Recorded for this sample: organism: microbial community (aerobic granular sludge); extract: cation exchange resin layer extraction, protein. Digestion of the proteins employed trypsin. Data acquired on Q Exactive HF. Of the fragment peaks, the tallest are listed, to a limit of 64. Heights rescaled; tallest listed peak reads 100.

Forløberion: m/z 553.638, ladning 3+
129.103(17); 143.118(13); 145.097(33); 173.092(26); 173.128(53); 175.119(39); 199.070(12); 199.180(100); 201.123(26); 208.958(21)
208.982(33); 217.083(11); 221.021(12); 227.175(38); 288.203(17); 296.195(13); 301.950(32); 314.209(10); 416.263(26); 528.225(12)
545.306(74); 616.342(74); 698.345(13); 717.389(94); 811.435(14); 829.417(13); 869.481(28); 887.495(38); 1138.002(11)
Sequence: ILSIDTEGLTAEQIR
Reliability: very strong
Runners-up: none found
Modified residues: none
Calculated monoisotopic mass: 1657.8887 Da
Cleavages seen: 9 of 14
Residues the ladder does not order: I4-E7, G8-L9
Annotation: 145.097 int(TA-CO), 173.092 int(TA), 173.128 int(LS-CO), 175.119 y1, 199.070 int(DT-H2O), 199.180 a2, 201.123 int(LS), 217.083 int(DT), 227.175 b2, 288.203 y2, 296.195 b3-H2O, 314.209 b3, 416.263 y3, 545.306 y4, 616.342 y5, 717.389 y6, 869.481 y8-H2O, 887.495 y8